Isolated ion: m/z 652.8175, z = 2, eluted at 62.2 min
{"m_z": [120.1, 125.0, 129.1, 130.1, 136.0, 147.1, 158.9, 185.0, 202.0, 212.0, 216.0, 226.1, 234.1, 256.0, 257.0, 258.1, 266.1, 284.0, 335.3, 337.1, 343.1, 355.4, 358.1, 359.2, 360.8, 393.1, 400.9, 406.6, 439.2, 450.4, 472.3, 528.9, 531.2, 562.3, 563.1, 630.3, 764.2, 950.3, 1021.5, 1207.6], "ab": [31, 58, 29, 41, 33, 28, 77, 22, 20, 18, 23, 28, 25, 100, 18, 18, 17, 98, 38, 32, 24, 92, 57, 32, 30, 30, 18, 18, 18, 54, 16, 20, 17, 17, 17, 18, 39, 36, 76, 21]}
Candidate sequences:
  PWAWSNIDTSK (confidence 0.99)
Chemical formula: C60H85N15O18; Calculated mass: 1303.6197 Da; Mass error: +0.6 ppm; Intensity explained: 55%; Cleavages seen: 9 of 10; From protein: Maltose/maltodextrin-binding periplasmic protein (malE, P0AEX9); Protein positions: 255-265; Taxon: Escherichia coli; Neutral mass: 1303.620 Da; Order not shown by the fragments: S5-N6
Assignments:
147.1,y1
234.1,y2
335.3,y3
450.4,y4
563.1,y5
764.2,y7
950.3,y8
1021.5,y9
1207.6,y10
284.0,b2
355.4,b3
129.1,y1-H2O
266.1,b2-H2O
337.1,b3-H2O
256.0,a2
158.9,imm(W)

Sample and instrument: Material from Arabidopsis thaliana was analysed. GFP-Trap immunoprecipitation of SPT–sYFP from inflorescence buds, SDS-PAGE, in-gel trypsin digestion; nanoLC-MS/MS on C18 (HSS T3) with Orbitrap Eclipse/Fusion, positive mode, DDA with HCD MS2 in ion trap. Sample conditions: material: inflorescence. Proteolytic enzyme: trypsin. The method of fragmentation was HCD. Fragment m/z values are accurate only to about 0.5.